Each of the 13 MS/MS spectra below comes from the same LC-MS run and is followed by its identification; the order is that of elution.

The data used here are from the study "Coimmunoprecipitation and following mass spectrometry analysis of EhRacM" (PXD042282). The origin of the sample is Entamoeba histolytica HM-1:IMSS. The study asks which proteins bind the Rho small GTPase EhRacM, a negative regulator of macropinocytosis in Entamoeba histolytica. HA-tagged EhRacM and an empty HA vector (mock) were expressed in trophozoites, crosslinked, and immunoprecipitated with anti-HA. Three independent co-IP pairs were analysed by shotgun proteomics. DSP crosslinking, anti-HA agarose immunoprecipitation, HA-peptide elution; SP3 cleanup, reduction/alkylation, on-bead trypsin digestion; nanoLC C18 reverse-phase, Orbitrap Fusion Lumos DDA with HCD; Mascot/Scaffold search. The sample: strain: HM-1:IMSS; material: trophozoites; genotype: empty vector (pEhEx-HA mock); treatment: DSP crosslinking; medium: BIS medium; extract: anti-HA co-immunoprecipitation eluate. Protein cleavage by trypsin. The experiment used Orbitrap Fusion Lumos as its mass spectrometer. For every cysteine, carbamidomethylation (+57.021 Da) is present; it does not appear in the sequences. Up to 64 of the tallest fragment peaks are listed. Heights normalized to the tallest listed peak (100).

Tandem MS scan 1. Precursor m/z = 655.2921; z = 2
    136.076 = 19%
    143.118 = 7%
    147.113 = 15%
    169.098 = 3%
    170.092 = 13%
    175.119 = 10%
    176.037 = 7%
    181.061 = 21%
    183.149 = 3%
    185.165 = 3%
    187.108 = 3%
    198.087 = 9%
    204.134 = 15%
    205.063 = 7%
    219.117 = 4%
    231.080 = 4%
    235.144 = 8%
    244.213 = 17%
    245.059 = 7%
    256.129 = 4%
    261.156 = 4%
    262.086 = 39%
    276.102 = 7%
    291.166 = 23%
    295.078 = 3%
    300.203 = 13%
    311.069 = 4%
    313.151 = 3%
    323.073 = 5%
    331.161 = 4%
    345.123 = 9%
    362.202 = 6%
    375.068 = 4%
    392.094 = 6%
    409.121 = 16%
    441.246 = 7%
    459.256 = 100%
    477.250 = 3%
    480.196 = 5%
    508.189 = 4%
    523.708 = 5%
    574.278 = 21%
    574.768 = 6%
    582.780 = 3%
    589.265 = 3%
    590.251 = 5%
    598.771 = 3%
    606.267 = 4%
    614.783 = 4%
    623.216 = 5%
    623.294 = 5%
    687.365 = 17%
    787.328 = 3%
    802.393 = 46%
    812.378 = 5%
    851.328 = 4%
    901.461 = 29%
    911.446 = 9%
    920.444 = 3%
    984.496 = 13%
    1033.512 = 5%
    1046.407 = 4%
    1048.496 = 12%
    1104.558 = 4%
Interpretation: NM[+15.9949]M[+15.9949]VDLDPASGK [confident]
Explained peaks:
147.113  y1
204.134  y2
291.166  y3
362.202  y4
459.256  y5
574.278  y6
687.365  y7
802.393  y8
901.461  y9
1048.496  y10
262.086  b2
409.121  b3
508.189  b4
623.216  b5
851.328  b7
187.108  y2-NH3
441.246  y5-H2O
984.496  y10-CH4SO
589.265  y11-H2O++
198.087  b2-CH4SO
245.059  b2-NH3
345.123  b3-CH4SO
392.094  b3-NH3
787.328  b7-CH4SO
480.196  a4
623.294  parent-CH4SO++
169.098  int. PA
256.129  int. PAS
295.078  int. M[+15.9949]M[+15.9949]
313.151  int. PASG

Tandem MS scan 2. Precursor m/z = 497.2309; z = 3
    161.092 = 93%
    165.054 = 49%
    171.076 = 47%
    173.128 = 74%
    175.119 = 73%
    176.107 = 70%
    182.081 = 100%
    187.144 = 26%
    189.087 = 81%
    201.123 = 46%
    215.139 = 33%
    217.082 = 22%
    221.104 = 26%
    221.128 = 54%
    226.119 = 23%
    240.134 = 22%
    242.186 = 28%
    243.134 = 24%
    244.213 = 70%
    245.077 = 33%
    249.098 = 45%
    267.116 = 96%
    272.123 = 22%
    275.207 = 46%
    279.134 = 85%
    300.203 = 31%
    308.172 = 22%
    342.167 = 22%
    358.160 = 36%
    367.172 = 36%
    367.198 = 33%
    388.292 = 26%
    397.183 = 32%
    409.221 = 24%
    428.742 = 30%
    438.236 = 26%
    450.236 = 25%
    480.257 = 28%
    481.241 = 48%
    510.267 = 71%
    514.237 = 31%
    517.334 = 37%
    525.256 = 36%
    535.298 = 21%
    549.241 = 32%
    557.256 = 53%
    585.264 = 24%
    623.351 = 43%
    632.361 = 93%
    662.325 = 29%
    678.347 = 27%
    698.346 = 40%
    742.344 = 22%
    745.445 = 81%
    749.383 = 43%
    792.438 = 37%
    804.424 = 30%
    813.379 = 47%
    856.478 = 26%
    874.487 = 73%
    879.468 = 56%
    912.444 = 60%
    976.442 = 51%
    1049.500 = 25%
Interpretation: FTQHYADLM[+15.9949]GYK [probable]
Explained peaks:
367.198  y3
742.344  y6
813.379  y7
557.256  y9++
514.237  b4
976.442  b8
450.236  y4-CH4SO
678.347  y6-CH4SO
749.383  y7-CH4SO
912.444  y8-CH4SO
1049.500  y9-CH4SO
525.256  y9-CH4SO++
221.128  a2

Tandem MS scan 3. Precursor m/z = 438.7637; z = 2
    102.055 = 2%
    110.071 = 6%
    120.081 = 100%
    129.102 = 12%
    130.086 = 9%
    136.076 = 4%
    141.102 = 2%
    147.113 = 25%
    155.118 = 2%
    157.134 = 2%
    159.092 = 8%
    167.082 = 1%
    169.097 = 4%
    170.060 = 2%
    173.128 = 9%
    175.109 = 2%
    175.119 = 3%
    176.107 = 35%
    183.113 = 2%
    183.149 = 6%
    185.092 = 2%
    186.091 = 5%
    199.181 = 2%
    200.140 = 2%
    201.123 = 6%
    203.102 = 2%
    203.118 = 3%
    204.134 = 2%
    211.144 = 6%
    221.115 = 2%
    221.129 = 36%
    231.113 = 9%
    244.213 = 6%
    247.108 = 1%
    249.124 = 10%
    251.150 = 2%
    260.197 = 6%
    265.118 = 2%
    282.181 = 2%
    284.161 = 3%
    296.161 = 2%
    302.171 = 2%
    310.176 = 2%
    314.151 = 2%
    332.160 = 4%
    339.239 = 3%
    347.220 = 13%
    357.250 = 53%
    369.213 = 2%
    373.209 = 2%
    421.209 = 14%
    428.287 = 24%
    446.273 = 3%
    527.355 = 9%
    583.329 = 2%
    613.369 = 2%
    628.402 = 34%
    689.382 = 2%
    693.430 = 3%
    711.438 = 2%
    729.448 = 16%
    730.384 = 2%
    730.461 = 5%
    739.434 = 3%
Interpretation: FTTVAPLK [confident]
Explained peaks:
147.113  y1
260.197  y2
357.250  y3
428.287  y4
527.355  y5
628.402  y6
729.448  y7
249.124  b2
129.102  y1-H2O
130.086  y1-NH3
339.239  y3-H2O
711.438  y7-H2O
231.113  b2-H2O
332.160  b3-H2O
221.129  a2
141.102  int. AP-CO
169.097  int. AP
173.128  int. TV-CO
175.109  int. TT-CO
183.113  int. TV-H2O
183.149  int. PL-CO
185.092  int. TT-H2O
201.123  int. TV
203.102  int. TT
211.144  int. PL
282.181  int. APL
284.161  int. TTV-H2O
302.171  int. TTV
369.213  int. TVAP
373.209  int. TTVA
120.081  imm F

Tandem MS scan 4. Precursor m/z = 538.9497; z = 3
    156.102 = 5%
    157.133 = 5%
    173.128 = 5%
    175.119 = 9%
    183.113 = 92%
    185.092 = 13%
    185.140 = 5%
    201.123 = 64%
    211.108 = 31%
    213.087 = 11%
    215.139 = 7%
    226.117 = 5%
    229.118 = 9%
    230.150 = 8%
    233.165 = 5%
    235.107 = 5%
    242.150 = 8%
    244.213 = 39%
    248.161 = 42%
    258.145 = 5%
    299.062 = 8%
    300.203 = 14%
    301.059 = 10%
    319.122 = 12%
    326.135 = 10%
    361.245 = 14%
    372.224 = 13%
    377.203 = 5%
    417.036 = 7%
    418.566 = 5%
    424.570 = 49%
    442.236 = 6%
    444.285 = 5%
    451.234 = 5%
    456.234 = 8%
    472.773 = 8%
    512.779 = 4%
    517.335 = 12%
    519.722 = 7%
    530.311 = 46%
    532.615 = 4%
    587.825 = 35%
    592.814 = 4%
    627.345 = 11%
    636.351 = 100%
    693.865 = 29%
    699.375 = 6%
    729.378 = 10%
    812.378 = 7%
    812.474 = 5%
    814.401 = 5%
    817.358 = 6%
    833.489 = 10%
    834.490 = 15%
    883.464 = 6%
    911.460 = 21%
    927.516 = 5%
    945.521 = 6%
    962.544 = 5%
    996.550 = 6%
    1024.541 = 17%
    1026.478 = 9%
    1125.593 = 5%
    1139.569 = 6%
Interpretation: EVDPDGDRTIGVLTK [confident]
Explained peaks:
248.161  y2
361.245  y3
517.335  y5
444.285  y8++
530.311  y10++
587.825  y11++
636.351  y12++
424.570  y12+++
693.865  y13++
229.118  b2
230.150  y2-H2O
627.345  y12-H2O++
211.108  b2-H2O
326.135  b3-H2O
201.123  a2
185.092  int. DP-CO
213.087  int. DP
215.139  int. TI

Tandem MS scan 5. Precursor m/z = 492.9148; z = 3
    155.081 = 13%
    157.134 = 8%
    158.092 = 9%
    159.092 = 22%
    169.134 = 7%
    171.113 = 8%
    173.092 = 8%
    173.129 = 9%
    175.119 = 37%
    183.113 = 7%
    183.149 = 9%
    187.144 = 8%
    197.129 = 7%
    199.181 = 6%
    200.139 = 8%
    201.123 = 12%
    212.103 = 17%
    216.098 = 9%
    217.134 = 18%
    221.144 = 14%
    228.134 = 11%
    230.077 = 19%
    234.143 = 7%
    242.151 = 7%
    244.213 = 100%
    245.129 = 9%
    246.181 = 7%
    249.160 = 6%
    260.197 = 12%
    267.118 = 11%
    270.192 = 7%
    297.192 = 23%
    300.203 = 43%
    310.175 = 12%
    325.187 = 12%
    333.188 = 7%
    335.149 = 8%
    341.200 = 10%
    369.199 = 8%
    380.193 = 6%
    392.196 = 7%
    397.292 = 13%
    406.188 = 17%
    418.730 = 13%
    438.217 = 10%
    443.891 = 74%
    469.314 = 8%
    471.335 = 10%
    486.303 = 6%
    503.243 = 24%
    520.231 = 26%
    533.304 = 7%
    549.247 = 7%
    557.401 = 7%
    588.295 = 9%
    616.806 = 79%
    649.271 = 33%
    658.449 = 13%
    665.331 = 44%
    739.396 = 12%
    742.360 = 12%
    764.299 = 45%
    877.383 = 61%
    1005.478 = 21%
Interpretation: FPGGIKLDENACR [confident]
Explained peaks:
175.119  y1
335.149  y2
406.188  y3
520.231  y4
649.271  y5
764.299  y6
877.383  y7
1005.478  y8
503.243  y8++
588.295  y10++
616.806  y11++
665.331  y12++
443.891  y12+++
245.129  b2
158.092  y1-NH3
217.134  a2
212.103  int. PGG
228.134  int. GGI
325.187  int. PGGI

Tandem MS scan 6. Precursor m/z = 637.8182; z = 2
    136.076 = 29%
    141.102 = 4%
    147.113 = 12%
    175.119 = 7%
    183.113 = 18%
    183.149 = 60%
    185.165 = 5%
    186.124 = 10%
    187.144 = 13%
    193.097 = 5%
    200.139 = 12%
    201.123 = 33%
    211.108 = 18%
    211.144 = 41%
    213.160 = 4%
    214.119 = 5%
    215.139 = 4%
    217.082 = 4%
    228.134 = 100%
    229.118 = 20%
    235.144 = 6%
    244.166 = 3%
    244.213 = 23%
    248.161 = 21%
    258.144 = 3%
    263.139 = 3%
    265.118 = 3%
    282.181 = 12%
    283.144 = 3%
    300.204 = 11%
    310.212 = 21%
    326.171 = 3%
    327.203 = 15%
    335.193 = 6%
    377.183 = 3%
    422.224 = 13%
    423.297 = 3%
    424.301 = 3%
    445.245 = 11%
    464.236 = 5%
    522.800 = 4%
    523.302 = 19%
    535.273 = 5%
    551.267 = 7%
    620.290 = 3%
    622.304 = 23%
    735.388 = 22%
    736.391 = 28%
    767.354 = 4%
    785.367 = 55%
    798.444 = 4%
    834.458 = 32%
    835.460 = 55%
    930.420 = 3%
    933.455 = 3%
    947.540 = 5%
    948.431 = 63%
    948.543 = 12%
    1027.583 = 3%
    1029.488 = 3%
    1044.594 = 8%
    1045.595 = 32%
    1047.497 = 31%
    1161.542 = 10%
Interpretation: LNVYFSESSTK [confident]
Explained peaks:
147.113  y1
248.161  y2
335.193  y3
422.224  y4
551.267  y5
785.367  y7
948.431  y8
1047.497  y9
1161.542  y10
228.134  b2
327.203  b3
620.290  y6-H2O
767.354  y7-H2O
930.420  y8-H2O
1029.488  y9-H2O
211.108  b2-NH3
200.139  a2
186.124  int. NV-CO
214.119  int. NV
217.082  int. SE
235.144  int. VY-CO
263.139  int. VY
377.183  int. NVY
136.076  imm Y
Probable second peptide in the scan: VEPIVISATDTK (2+), giving b2 229.118, b3 326.171, y4 464.236, y5 535.273, y6 622.304, y7 735.388, y8 834.458, y9 947.540, y10 1044.594

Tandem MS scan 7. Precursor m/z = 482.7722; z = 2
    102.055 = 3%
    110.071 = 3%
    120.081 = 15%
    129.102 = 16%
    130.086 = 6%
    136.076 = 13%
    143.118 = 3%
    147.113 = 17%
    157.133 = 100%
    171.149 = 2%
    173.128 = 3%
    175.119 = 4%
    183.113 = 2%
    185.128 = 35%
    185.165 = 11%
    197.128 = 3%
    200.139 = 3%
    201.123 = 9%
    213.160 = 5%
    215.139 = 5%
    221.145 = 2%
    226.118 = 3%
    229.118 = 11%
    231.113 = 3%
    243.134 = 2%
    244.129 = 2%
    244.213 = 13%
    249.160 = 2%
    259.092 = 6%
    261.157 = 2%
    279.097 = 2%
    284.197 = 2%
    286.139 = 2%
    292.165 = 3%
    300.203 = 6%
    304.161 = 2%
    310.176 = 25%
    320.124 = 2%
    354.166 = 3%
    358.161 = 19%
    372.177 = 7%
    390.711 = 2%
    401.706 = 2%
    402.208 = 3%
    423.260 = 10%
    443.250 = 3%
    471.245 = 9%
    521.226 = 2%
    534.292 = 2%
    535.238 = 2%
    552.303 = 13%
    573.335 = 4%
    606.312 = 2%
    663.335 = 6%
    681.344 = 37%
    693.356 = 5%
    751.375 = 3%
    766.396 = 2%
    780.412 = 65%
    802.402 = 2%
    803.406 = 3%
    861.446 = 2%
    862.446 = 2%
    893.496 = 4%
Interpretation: ALVEELYK [confident]
Explained peaks:
147.113  y1
310.176  y2
423.260  y3
552.303  y4
681.344  y5
780.412  y6
390.711  y6++
893.496  y7
185.128  b2
284.197  b3
129.102  y1-H2O
130.086  y1-NH3
292.165  y2-H2O
534.292  y4-H2O
663.335  y5-H2O
157.133  a2
185.165  int. LV-CO
201.123  int. VE-CO
213.160  int. LV
215.139  int. EL-CO
229.118  int. VE
243.134  int. EL
259.092  int. EE
354.166  int. EEL-H2O
358.161  int. VEE
372.177  int. EEL
471.245  int. LVEE
535.238  int. EELY
102.055  imm E
136.076  imm Y

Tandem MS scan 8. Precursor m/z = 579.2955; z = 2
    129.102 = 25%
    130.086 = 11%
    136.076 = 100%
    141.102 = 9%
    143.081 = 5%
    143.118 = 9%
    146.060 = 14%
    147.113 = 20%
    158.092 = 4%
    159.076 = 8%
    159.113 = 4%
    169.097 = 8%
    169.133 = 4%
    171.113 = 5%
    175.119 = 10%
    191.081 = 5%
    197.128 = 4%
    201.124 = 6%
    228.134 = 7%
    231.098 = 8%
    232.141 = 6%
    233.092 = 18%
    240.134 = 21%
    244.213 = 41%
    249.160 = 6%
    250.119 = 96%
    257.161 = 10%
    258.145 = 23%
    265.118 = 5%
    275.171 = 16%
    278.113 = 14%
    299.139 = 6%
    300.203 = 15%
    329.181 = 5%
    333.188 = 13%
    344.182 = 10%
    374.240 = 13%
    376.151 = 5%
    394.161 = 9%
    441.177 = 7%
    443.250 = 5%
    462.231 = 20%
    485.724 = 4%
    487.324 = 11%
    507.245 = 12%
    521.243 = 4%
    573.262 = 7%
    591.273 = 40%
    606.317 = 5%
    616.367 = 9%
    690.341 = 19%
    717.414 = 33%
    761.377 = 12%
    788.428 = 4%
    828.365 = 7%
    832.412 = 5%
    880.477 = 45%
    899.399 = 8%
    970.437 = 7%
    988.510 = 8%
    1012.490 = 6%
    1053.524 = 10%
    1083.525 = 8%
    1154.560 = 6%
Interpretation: NYYTELVQK [confident]
Explained peaks:
147.113  y1
275.171  y2
374.240  y3
487.324  y4
616.367  y5
717.414  y6
880.477  y7
278.113  b2
441.177  b3
129.102  y1-H2O
130.086  y1-NH3
257.161  y2-H2O
258.145  y2-NH3
250.119  a2
228.134  int. VQ
231.098  int. TE
265.118  int. YT
344.182  int. TEL
376.151  int. YTE-H2O
394.161  int. YTE
443.250  int. TELV
507.245  int. YTEL
136.076  imm Y

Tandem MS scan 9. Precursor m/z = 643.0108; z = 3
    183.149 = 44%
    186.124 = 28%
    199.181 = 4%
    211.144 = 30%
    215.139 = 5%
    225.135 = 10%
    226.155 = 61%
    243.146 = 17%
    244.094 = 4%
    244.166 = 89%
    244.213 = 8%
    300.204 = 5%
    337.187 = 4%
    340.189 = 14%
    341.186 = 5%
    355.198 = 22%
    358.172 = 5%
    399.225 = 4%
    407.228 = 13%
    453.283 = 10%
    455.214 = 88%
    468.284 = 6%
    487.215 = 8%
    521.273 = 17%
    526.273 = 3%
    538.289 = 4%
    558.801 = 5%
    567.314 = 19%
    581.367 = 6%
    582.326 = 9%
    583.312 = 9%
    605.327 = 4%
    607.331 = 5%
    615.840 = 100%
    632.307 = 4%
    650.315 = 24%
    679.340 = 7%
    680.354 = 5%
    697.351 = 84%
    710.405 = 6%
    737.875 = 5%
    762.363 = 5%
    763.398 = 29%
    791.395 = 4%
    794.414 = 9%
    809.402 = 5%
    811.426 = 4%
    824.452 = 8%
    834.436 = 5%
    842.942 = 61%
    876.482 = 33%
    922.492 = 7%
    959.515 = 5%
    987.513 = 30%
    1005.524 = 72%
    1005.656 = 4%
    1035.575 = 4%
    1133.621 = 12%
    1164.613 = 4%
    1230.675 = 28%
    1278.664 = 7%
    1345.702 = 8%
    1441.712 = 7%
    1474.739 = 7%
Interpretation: GGKPIEDPKELLENYPK [confident]
Explained peaks:
244.166  y2
407.228  y3
521.273  y4
650.315  y5
763.398  y6
876.482  y7
1005.524  y8
1133.621  y9
567.314  y9++
1230.675  y10
615.840  y10++
1345.702  y11
1474.739  y12
737.875  y12++
842.942  y14++
243.146  b3
453.283  b5
582.326  b6
697.351  b7
922.492  b9
526.273  b10++
226.155  y2-H2O
632.307  y5-H2O
987.513  y8-H2O
558.801  y9-NH3++
607.331  y10-NH3++
834.436  y14-NH3++
225.135  b3-H2O
679.340  b7-H2O
183.149  int. PI-CO
186.124  int. GK
211.144  int. PI
244.094  int. EN
337.187  int. PKE-H2O
340.189  int. PIE
355.198  int. PKE
455.214  int. PIED
468.284  int. KPIE
581.367  int. PKELL
710.405  int. PKELLE

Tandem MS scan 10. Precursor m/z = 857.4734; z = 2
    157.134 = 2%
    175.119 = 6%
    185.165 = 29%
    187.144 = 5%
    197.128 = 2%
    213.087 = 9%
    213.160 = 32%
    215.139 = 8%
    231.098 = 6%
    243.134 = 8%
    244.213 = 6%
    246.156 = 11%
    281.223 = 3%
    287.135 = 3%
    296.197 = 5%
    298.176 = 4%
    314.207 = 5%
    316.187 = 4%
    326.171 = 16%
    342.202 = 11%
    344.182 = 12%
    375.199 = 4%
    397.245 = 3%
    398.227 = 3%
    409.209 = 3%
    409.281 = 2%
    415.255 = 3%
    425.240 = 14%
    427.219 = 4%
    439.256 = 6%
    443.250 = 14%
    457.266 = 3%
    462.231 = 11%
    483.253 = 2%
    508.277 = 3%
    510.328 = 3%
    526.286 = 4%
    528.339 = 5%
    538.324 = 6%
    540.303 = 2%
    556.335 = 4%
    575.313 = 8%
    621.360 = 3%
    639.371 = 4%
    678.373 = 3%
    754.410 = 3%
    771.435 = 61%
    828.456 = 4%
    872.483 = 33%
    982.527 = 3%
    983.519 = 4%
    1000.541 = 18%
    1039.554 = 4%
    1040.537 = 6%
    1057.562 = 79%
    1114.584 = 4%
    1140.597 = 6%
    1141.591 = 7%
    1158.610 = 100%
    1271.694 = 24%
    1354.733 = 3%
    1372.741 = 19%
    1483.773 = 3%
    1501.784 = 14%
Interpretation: VLETLTGQTPVLSEAR [confident]
Explained peaks:
175.119  y1
246.156  y2
375.199  y3
462.231  y4
575.313  y5
771.435  y7
872.483  y8
1000.541  y9
1057.562  y10
1158.610  y11
1271.694  y12
1372.741  y13
1501.784  y14
213.160  b2
342.202  b3
443.250  b4
556.335  b5
754.410  y7-NH3
982.527  y9-H2O
983.519  y9-NH3
1039.554  y10-H2O
1040.537  y10-NH3
1140.597  y11-H2O
1141.591  y11-NH3
1354.733  y13-H2O
1483.773  y14-H2O
425.240  b4-H2O
538.324  b5-H2O
639.371  b6-H2O
185.165  a2
314.207  a3
415.255  a4
528.339  a5
187.144  int. TL-CO
197.128  int. PV
213.087  int. ET-H2O
215.139  int. TL
231.098  int. ET
243.134  int. LE
287.135  int. TGQ
298.176  int. TPV
316.187  int. TLT
326.171  int. LET-H2O
344.182  int. LET
397.245  int. PVLS
457.266  int. LETL
526.286  int. PVLSE

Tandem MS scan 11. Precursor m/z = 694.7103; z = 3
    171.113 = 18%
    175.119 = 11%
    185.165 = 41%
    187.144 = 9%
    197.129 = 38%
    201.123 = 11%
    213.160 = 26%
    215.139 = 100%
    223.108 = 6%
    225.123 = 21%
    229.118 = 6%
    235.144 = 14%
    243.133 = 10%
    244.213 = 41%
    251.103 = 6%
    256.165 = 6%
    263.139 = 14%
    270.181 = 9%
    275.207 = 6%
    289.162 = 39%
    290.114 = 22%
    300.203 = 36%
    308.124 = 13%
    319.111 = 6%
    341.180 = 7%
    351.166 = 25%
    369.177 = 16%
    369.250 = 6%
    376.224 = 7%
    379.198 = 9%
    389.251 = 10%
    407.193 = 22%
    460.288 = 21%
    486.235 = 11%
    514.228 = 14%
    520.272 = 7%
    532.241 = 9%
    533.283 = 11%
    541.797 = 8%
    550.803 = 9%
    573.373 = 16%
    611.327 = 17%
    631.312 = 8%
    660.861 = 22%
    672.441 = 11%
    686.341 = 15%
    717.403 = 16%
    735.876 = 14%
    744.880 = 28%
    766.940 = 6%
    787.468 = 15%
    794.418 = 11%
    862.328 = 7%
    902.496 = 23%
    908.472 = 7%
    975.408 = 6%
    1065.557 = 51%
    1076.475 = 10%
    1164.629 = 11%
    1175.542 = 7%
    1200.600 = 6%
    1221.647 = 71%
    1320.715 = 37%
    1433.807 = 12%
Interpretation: EIGSYVIVGVYDDVIANKK [confident]
Explained peaks:
275.207  y2
389.251  y3
460.288  y4
573.373  y5
672.441  y6
787.468  y7
902.496  y8
1065.557  y9
533.283  y9++
1164.629  y10
1221.647  y11
611.327  y11++
1320.715  y12
660.861  y12++
1433.807  y13
717.403  y13++
766.940  y14++
243.133  b2
225.123  b2-H2O
369.177  b4-H2O
532.241  b5-H2O
631.312  b6-H2O
215.139  a2
171.113  int. IG
185.165  int. VI-CO
213.160  int. VI
223.108  int. SY-CO
235.144  int. YV-CO
251.103  int. SY
256.165  int. VGV
263.139  int. YV
270.181  int. IVG
290.114  int. GSY-H2O
308.124  int. GSY
369.250  int. VIVG
376.224  int. YVI
407.193  int. GSYV

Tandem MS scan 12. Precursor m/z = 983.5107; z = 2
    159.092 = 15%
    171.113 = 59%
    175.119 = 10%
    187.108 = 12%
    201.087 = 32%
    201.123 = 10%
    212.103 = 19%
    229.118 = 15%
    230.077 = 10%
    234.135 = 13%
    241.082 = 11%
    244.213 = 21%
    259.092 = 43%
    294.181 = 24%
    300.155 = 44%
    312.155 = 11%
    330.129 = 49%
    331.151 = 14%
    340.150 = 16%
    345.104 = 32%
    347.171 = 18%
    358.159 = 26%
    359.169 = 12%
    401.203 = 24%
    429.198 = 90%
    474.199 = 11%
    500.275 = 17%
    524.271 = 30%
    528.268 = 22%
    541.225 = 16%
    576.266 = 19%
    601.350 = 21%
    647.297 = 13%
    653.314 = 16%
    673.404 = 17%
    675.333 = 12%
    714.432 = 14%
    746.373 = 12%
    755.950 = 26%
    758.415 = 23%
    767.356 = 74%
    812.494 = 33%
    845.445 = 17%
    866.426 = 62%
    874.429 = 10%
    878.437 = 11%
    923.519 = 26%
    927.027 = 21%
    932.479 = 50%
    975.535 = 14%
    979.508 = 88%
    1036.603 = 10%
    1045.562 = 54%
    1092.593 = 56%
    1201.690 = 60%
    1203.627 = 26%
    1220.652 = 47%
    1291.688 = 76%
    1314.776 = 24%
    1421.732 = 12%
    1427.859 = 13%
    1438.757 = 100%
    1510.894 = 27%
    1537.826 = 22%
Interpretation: VAEEVFAQILVNETEFK [confident]
Explained peaks:
294.181  y2
524.271  y4
653.314  y5
767.356  y6
866.426  y7
979.508  y8
1092.593  y9
1220.652  y10
1291.688  y11
1438.757  y12
1537.826  y13
171.113  b2
300.155  b3
429.198  b4
528.268  b5
675.333  b6
746.373  b7
874.429  b8
1203.627  y10-NH3
1421.732  y12-NH3
401.203  a4
500.275  a5
201.087  int. AE
201.123  int. EV-CO
229.118  int. EV
241.082  int. EE-H2O
259.092  int. EE
330.129  int. AEE
340.150  int. EEV-H2O
347.171  int. FAQ
358.159  int. EEV

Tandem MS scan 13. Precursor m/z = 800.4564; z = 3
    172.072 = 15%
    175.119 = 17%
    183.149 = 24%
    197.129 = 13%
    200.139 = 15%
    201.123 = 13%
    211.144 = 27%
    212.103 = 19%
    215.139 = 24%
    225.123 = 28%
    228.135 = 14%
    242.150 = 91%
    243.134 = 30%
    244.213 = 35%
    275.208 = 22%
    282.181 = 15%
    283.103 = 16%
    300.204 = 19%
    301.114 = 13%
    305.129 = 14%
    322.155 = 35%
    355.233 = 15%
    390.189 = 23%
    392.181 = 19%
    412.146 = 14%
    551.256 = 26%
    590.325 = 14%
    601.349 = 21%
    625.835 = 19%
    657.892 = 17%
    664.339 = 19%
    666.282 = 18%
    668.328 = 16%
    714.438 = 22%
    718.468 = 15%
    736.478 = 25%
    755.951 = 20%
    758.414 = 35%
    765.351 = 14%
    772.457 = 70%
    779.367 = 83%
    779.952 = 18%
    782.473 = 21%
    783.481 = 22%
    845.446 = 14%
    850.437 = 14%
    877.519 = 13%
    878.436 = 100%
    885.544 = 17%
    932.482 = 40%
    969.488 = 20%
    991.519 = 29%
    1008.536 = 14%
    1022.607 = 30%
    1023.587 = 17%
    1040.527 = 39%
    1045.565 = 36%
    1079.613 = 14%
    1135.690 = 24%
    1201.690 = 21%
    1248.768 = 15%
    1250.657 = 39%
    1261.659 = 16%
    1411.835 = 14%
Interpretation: LQLEYLDLYIIHIPLTADKK [probable]
Explained peaks:
275.208  y2
772.457  y7
885.544  y8
1022.607  y9
1135.690  y10
1248.768  y11
1411.835  y12
1079.613  y18++
242.150  b2
355.233  b3
225.123  b2-NH3
392.181  int. YLD